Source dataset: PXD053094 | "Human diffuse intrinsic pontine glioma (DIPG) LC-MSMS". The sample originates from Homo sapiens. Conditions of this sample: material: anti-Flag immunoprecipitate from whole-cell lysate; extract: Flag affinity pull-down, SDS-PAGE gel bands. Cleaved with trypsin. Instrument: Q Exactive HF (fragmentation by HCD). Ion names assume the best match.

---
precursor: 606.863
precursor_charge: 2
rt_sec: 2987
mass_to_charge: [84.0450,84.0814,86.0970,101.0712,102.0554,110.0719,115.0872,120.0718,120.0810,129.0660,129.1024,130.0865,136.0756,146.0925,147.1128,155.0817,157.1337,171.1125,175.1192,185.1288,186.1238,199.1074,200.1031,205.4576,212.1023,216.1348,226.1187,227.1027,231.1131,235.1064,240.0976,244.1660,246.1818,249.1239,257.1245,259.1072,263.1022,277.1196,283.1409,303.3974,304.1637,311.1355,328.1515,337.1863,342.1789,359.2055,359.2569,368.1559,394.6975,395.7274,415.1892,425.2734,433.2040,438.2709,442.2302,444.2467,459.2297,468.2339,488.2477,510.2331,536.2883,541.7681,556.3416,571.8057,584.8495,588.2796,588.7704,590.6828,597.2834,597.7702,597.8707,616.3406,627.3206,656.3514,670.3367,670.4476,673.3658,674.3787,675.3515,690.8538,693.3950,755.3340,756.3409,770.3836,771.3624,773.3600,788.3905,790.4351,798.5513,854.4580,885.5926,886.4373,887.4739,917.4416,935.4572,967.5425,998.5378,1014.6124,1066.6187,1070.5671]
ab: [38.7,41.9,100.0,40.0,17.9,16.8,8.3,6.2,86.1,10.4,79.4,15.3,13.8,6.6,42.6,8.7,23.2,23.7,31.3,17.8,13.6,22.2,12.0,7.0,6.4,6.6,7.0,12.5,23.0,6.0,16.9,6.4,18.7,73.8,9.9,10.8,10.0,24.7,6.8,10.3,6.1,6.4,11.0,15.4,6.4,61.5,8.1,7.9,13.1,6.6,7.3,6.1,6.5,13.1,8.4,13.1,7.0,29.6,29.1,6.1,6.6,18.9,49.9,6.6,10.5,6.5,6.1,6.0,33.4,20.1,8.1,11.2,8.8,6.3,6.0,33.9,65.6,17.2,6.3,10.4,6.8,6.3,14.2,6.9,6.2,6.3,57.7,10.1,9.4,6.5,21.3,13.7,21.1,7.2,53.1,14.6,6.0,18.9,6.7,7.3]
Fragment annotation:
84.05 immonium E-H2O
84.08 immonium K-NH3
86.10 immonium L/I
102.06 immonium E
129.10 y1-H2O
130.09 y1-NH3
147.11 y1
171.11 a2
199.11 b2
246.18 y2
328.15 b3
415.19 b4
425.27 int PTIL
442.23 int PESK
556.34 y10++
670.45 y6
798.55 y7
854.46 b8
885.59 y8
967.54 b9
1014.61 y9
1066.62 b10
Matches:
1) TPESKPTILVK [0.99]
Modified residues: none | Molecular formula: C55H97N13O17 | Share of listed intensity explained: 32% | Cleavages seen: 8 of 10 | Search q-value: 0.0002 | Source protein: RRP15-like protein (RRP15, Q9Y3B9) | Protein's organism: Homo sapiens | Observed mass: 1211.711 Da | Order taken from the database: P6-I8